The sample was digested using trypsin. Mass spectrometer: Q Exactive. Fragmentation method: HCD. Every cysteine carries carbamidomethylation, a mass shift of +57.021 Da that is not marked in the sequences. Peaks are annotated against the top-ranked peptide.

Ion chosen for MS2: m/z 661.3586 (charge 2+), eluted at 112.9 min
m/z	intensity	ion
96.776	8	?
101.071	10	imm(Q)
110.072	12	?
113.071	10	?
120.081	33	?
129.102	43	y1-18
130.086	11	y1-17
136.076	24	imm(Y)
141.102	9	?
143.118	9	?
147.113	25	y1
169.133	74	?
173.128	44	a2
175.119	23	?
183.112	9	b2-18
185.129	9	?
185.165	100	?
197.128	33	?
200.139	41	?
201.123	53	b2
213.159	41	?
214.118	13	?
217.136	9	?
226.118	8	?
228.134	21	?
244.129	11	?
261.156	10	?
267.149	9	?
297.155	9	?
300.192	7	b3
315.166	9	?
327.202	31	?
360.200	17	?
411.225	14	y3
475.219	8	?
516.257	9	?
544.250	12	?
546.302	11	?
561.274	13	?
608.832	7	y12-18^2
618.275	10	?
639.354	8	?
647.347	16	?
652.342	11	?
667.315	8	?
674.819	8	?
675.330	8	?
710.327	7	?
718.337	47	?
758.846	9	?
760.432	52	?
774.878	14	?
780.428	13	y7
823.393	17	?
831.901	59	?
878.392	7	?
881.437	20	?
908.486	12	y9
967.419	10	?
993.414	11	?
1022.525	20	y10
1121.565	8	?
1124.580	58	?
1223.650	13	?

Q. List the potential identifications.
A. SLVNGAAQAVYTK (prob. 99%)

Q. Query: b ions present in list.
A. b2 and b3.

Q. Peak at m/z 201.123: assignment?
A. At m/z 201.123 the ion is b2, which denotes the first 2 residues (SL), charge 1+.